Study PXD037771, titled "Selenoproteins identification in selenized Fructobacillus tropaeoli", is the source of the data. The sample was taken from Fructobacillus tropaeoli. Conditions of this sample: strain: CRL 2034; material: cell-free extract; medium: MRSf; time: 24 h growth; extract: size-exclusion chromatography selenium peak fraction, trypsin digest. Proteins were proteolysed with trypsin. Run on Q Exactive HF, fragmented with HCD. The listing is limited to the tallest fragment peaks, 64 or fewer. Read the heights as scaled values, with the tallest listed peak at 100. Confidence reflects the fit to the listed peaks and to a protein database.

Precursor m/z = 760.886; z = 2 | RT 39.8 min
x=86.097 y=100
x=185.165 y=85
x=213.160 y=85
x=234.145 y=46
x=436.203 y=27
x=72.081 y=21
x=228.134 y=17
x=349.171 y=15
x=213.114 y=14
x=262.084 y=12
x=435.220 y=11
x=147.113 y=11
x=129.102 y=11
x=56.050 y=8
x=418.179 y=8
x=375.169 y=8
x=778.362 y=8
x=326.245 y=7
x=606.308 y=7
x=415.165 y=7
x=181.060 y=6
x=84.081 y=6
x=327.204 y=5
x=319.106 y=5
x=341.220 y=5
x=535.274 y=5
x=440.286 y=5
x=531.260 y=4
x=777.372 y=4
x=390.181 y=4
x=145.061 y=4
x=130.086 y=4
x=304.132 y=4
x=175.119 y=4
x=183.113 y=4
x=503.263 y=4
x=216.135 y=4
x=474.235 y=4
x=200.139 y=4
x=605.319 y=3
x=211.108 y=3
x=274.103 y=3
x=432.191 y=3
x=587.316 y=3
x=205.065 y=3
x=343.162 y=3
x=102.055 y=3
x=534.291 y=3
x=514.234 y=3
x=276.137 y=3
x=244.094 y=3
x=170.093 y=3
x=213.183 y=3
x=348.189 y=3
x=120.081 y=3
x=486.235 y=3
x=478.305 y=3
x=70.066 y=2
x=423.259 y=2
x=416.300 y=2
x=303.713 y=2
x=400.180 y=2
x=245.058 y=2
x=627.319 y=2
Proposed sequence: IVLNM[+15.9949]GVGDAVSN[+0.9840]SK (99%)
Calculated mass: 1519.7552 Da | Matched intensity: 79% | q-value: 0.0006 | From protein: Large ribosomal subunit protein uL5 (rplE, A0A3F3HBK9) | Location: 35-49 | Protein's organism: Fructobacillus tropaeoli | Precursor neutral mass: 1519.757 Da
Peak identities: 72.081 is imm(V) | 84.081 is imm(K-NH3) | 86.097 is imm(L/I) | 129.102 is y1-H2O | 130.086 is y1-NH3 | 147.113 is y1 | 185.165 is a2 | 200.139 is int LN-CO | 205.065 is int M[+15.9949]G | 213.160 is b2 | 216.135 is y2-H2O | 228.134 is int LN | 234.145 is y2 | 244.094 is int GDA | 262.084 is int NM[+15.9949] | 304.132 is int M[+15.9949]GV | 319.106 is int NM[+15.9949]G | 326.245 is b3 | 327.204 is int VLN | 343.162 is int VGDA | 349.171 is y3 | 375.169 is int LNM[+15.9949] | 423.259 is b4-NH3 | 432.191 is int LNM[+15.9949]G | 436.203 is y4 | 440.286 is b4 | 474.235 is int VLNM[+15.9949] | 535.274 is y5 | 587.316 is b5 | 606.308 is y6 | 627.319 is b6-NH3 | 778.362 is y8